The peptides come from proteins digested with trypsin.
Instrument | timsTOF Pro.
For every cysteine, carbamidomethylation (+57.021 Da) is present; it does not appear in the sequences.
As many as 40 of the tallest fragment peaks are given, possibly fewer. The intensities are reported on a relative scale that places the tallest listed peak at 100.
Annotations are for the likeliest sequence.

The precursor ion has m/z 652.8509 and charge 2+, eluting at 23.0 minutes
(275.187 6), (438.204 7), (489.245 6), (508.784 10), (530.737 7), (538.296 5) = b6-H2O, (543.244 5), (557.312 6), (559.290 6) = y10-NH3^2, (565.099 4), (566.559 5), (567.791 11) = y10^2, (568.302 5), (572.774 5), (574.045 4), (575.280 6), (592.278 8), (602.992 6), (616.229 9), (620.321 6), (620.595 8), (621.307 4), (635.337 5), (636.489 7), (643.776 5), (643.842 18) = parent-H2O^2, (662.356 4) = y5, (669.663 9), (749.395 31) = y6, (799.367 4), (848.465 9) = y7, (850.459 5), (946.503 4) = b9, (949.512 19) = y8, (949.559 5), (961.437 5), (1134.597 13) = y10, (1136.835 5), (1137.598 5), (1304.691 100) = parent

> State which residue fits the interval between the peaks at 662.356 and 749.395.
A residue mass of 87.032, that of serine (S), matches the observed gap of 87.039.

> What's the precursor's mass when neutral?
By the relation M = (m/z − 1.00728) × 2, M is 1303.687 Da.

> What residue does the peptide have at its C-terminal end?
The residue is lysine (K).

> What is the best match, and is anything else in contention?
* AVGQTVSFRPDK (confident)

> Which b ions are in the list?
b9.

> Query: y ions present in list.
y5, y6, y7, y8 and y10.

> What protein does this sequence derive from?
Uncharacterized protein LOC122135912 isoform X1 (LOC122135912, A0A9Q9VYF0, Cyprinus carpio), residues 29 to 40; it is shared, with other genes numbering 6.